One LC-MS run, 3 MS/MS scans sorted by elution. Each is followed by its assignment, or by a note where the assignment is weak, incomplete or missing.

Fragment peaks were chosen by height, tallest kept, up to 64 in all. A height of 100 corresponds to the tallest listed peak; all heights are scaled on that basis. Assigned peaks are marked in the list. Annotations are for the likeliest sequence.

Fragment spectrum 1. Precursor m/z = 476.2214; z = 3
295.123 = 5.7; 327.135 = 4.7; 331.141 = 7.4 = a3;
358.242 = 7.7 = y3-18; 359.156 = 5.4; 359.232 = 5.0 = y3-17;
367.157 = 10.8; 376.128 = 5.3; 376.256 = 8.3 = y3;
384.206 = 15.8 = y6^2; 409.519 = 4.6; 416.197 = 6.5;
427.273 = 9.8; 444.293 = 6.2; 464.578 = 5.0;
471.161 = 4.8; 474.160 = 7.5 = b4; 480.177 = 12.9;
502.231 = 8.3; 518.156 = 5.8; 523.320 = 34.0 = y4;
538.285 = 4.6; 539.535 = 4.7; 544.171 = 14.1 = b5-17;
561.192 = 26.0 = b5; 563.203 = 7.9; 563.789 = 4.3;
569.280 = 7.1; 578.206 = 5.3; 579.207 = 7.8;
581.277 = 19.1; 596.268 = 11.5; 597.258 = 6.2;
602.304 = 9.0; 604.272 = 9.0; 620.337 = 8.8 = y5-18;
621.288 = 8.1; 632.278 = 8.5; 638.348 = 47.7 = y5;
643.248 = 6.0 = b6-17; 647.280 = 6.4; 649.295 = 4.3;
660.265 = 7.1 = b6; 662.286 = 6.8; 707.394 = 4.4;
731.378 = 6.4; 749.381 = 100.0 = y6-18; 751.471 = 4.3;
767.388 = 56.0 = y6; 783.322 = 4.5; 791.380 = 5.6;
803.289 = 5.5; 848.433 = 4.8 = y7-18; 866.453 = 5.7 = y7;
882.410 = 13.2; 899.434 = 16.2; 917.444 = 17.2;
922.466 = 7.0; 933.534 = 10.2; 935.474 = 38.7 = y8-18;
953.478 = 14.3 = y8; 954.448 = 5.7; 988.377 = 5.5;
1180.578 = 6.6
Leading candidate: T(-h2o)M(ox)QDSVEDFKTK
Est. probability: 35%
Other contenders: TM(ox)QD(-h2o)SVEDFKTK 30%; TM(ox)QDS(-h2o)VEDFKTK 10%; TM(ox)QDSVE(-h2o)DFKTK 5%

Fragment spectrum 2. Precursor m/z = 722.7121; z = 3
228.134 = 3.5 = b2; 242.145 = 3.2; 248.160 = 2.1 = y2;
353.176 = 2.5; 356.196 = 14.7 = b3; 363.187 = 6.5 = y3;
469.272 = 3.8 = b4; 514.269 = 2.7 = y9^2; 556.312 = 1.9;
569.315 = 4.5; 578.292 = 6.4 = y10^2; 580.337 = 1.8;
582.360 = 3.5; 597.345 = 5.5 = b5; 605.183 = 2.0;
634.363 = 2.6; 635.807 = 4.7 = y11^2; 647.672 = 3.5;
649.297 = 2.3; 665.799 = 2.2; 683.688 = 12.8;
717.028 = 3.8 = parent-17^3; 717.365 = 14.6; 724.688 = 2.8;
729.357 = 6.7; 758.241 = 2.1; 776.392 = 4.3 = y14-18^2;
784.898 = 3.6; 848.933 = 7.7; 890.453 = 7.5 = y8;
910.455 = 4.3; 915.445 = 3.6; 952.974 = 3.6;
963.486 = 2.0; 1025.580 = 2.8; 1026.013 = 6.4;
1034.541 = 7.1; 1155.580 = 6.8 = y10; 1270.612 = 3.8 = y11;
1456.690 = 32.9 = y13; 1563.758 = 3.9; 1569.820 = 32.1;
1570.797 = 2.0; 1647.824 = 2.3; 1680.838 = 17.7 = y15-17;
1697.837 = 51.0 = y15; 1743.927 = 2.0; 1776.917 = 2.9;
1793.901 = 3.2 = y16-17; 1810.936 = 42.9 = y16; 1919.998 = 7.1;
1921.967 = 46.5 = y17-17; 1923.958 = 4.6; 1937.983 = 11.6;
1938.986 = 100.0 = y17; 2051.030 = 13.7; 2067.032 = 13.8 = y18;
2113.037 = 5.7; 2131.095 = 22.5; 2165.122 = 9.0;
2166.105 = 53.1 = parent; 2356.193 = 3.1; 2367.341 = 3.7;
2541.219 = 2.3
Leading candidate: VQQLQISVDQHGDNLKN(deam)TK
Est. probability: 95%
Other contenders: none close

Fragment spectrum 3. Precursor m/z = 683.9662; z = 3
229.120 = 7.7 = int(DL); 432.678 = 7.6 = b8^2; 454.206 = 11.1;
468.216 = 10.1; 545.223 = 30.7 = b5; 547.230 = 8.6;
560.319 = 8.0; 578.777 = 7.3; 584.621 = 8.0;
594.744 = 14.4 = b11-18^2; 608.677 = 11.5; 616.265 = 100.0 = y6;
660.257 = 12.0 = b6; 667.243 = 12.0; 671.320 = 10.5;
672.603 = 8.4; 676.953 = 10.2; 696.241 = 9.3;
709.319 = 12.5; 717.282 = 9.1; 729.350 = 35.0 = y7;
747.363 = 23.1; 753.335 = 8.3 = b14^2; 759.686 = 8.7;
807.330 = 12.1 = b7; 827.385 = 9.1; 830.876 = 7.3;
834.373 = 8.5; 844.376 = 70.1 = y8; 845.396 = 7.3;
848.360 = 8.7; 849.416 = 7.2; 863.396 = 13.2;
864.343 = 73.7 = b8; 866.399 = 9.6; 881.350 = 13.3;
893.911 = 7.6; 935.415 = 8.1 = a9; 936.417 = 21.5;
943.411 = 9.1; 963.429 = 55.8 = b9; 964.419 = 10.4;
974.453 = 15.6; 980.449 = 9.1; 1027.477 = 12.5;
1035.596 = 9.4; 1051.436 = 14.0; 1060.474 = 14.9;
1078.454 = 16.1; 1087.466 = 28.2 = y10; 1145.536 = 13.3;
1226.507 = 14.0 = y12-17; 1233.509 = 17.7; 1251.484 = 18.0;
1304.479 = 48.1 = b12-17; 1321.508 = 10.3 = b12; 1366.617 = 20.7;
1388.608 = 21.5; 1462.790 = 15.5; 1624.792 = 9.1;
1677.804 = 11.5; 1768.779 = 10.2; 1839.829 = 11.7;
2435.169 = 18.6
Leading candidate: GDRSEDFGVNEDLAD(-h2o)SDAR
Est. probability: 30%
Other contenders: GDRSEDFGVNEDLADSD(-h2o)AR 30%; GDRSEDFGVNEDLADS(-h2o)DAR 25%

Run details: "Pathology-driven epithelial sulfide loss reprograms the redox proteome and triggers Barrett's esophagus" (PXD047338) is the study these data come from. The sample is from Homo sapiens. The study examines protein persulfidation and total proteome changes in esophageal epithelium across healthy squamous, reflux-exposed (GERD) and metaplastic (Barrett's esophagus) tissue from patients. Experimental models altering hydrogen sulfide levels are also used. Biopsies lysed in HEN buffer with NBF-Cl; persulfidated proteins enriched (dimedone-based switch) or total proteome after methanol/chloroform precipitation; trypsin digestion, HLB desalting; nanoLC C18 gradient, timsTOF Pro 2 PASEF DDA; PEAKS Online. Conditions of this sample: material: esophageal biopsy. The proteins had been digested by trypsin. Measurements were performed with timsTOF Pro 2 as the instrument.